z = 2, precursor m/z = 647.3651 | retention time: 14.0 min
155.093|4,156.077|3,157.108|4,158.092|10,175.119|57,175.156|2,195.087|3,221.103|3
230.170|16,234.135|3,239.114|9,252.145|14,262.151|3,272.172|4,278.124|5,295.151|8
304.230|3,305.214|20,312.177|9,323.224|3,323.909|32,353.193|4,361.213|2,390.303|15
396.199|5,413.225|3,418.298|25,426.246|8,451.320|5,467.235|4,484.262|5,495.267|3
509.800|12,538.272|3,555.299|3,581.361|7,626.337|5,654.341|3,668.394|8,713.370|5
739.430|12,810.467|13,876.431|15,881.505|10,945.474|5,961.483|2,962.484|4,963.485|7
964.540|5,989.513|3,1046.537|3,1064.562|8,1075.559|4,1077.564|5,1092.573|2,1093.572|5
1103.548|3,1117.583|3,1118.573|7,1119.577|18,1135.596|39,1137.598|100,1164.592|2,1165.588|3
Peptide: (tmtpro)-LYSAAATHR
How sure: confident, 99%
Alternatives: none in contention
Backbone bonds with an ion: 8 of 8 | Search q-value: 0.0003 | Protein: Atlastin-1 (Atl1, Q6PST4) | Residues: 527-535 | Observed mass: 1292.716 Da | Residues whose order the peaks leave open: none
Interpreted peaks: 175.119 -> y1, 418.298 -> b1, 305.214 -> tag ion, 876.431 -> y8, 390.303 -> a1, 810.467 -> b5, 739.430 -> b4, 881.505 -> b6, 158.092 -> y1-NH3, 312.177 -> y2, 668.394 -> b3, 295.151 -> y2-NH3, 581.361 -> b2, 964.540 -> b7-H2O, 713.370 -> y7, 396.199 -> y3-NH3, 484.262 -> y4, 626.337 -> y6, 157.108 -> y1-H2O, 467.235 -> y4-NH3, 413.225 -> y3, 538.272 -> y5-NH3, 555.299 -> y5

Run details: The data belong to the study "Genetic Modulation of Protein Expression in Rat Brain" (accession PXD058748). The sample analysed here came from Rattus norvegicus. Protein digestion was performed with trypsin. Setup: Orbitrap Fusion, HCD.